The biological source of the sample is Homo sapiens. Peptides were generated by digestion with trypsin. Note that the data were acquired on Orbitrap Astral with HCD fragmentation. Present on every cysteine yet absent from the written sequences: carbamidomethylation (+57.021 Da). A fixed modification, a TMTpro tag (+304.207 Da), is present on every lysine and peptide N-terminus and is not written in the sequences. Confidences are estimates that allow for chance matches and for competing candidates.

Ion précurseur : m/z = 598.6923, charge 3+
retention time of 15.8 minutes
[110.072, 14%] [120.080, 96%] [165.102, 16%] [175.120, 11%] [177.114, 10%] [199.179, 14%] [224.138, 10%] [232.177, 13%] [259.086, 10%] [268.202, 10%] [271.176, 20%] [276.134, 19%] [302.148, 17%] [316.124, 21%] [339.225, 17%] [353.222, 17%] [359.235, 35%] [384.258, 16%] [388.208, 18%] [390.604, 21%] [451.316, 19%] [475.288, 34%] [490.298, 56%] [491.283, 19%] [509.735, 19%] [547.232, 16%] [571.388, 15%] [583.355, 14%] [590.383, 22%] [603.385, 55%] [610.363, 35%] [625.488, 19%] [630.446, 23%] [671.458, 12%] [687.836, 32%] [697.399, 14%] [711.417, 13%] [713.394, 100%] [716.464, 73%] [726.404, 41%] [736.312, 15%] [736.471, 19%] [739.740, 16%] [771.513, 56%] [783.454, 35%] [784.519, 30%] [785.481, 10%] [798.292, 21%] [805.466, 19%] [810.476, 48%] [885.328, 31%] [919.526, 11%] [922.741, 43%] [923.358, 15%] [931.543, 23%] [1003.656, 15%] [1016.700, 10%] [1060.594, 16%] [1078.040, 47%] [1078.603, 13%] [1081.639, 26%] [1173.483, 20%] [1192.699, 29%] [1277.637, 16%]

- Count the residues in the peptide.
  It has 14 residues.

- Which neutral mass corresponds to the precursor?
  Evaluating 3 × (m/z − 1.00728) gives 1793.055 Da.

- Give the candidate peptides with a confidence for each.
  #1 GGALLFCTVGILLR | 0.99

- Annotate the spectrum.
  120.080 (imm(F)); 175.120 (y(1)); 271.176 (y(2)-NH3); 384.258 (y(3)-NH3); 490.298 (b(3)); 571.388 (y(5)); 603.385 (b(4)); 716.464 (b(5)); 771.513 (y(7)); 931.543 (y(8)); 1060.594 (y(9)-H2O); 1078.603 (y(9))

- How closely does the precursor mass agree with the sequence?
  Since the calculated m/z is 598.6925, the error works out to -0.4 ppm.

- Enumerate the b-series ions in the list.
  b3, b4 and b5.

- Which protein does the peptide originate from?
  ATP-dependent RNA helicase DHX30 (DHX30, Q7L2E3), residues 529 to 542.

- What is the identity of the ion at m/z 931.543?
  m/z 931.543, ion y(8), the last 8 residues (CTVGILLR), charge 1+.